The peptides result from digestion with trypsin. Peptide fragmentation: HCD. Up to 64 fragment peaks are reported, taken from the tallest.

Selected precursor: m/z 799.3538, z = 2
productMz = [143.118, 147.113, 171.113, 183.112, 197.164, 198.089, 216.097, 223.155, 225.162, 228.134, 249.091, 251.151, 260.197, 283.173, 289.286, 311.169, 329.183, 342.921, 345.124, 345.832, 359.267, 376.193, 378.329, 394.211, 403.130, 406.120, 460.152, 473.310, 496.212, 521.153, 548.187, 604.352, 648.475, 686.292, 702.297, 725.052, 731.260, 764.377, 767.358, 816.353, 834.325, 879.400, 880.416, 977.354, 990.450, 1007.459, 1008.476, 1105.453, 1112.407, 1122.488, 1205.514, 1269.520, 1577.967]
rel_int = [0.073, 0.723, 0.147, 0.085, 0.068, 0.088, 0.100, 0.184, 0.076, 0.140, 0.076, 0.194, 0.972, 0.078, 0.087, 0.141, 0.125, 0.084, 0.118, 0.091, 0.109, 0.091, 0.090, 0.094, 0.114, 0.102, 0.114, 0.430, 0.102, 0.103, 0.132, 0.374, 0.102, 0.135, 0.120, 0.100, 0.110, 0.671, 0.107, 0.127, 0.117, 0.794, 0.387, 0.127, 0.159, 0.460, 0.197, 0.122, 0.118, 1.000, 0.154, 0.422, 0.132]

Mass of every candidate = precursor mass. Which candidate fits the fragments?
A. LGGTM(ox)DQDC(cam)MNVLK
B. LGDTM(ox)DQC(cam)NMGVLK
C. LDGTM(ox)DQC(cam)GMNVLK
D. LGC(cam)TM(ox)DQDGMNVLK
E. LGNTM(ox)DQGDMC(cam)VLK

A
Matches among the b and y ions: 14 for A, 4 for B, 5 for C, 6 for D and 4 for E.

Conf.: 0.99
Fragment ions:
- a2, 143.118
- y1, 147.113
- b2, 171.113
- int(GGT-H2O), 198.089
- int(GGT), 216.097
- b3, 228.134
- int(TM(ox)), 249.091
- y2, 260.197
- b4-H2O, 311.169
- b4, 329.183
- y3, 359.267
- int(C(cam)MN), 406.120
- y4, 473.310
- y5, 604.352
- y6, 764.377
- precursor-CH4SO 2+, 767.358
- b8, 834.325
- y7, 879.400
- y8-NH3, 990.450
- y8, 1007.459
- y9-NH3, 1105.453
- y9, 1122.488
- y10, 1269.520